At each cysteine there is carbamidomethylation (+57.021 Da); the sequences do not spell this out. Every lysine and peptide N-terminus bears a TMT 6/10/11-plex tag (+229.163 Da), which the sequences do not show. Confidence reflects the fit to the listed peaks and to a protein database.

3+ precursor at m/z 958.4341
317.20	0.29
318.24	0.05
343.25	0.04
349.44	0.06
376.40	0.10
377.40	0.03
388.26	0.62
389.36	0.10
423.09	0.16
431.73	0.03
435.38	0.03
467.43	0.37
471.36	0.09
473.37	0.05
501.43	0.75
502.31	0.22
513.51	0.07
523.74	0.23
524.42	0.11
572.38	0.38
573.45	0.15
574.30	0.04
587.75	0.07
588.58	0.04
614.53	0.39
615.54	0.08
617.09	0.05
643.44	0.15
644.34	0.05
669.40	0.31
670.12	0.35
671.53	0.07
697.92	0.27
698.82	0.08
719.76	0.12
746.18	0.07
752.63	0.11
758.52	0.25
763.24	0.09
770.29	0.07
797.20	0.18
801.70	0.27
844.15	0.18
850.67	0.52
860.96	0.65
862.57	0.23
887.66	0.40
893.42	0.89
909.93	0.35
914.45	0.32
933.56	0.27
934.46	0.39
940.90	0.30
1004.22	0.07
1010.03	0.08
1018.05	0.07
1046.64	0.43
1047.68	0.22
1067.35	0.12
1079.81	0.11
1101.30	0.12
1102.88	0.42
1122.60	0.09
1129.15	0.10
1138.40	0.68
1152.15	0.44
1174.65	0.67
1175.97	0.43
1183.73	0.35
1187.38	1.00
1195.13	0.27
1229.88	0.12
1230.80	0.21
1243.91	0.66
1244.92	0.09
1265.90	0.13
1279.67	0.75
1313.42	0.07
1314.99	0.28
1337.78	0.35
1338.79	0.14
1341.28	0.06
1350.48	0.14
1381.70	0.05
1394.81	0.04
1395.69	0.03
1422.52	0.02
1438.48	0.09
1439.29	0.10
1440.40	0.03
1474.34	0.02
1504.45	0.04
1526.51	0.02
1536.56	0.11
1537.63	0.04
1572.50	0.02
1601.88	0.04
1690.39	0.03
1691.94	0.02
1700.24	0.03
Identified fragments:
317.20,y3 +AAR
388.26,y4 +A
572.38,y6 +AL
643.44,y7 +A
758.52,y8 +D
887.66,y9 +E
1183.73,y11 +S(+79.97)E
1536.56,y14 +GS(+79.97)E
850.67,y15++ +Y
914.45,y16++ +Q
1079.81,y19++ +M(+15.99)AL
343.25,b1 +L
614.53,b4 +SAI
862.57,b6 +TM(+15.99)
933.56,b7 +A
1046.64,b8 +L
1174.65,b9 +Q
1337.78,b10 +Y
1394.81,b11 +G
697.92,b11++
1243.91,b20++
1314.99,b22++ +AA
1350.48,b23++ +A
1381.70,y13-H3PO4
797.20,b13-H3PO4++
1067.35,b17-H3PO4++
1102.88,b18-H3PO4++
1341.28,b23-H2O++
473.37,a3
501.43,y5 or b3
1138.40,b19-H3PO4++ or y21-H3PO4++
1187.38,y21++ or b19++
1265.90,b22-H3PO4++ or y23++
389.36,y4 isotope
573.45,y6 isotope
615.54,b4 isotope
644.34,y7 isotope
1047.68,b8 isotope
1338.79,b10 isotope
1395.69,b11 isotope
1537.63,y14 isotope
Likeliest peptide: LSAITM(+15.99)ALQYGS(+79.97)ES(+79.97)EEDAALAAAR
Confidence: almost certain, 99%
Mods: oxidation on M6, phosphorylation on S12 and phosphorylation on S14; Formula: C112[13C]4H192N29[15N]O48P2S; Calculated monoisotopic mass: 2872.2806 Da; Precursor mass error: -0.0 ppm; Matched intensity: 55%; Protein: Protein polybromo-1 (PBRM1, Q86U86); Protein positions: 342-365; Species: Homo sapiens; Observed mass: 2872.280 Da; Residues the ladder does not order: S2-I4, S12-E13, S14-E15, A19-L20

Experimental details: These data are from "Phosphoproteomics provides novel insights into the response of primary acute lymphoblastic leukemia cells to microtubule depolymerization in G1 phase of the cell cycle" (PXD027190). Sample from Homo sapiens. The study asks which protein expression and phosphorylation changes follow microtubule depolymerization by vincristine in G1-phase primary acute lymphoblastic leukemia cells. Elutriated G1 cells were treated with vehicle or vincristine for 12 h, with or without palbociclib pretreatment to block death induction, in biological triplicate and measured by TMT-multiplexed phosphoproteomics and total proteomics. Conditions of this sample: strain: ALL-5 primary acute lymphoblastic leukemia cells; material: cells (G1 phase, elutriated); health: acute lymphoblastic leukemia; medium: Iscove's Modified Dulbecco's Medium with supplements; extract: phosphopeptide enriched (TiO2 and Fe-NTA). Protease used: trypsin. Mass spectrometer used: Orbitrap Fusion Lumos. MS2 resolution: low (0.5 m/z tolerance).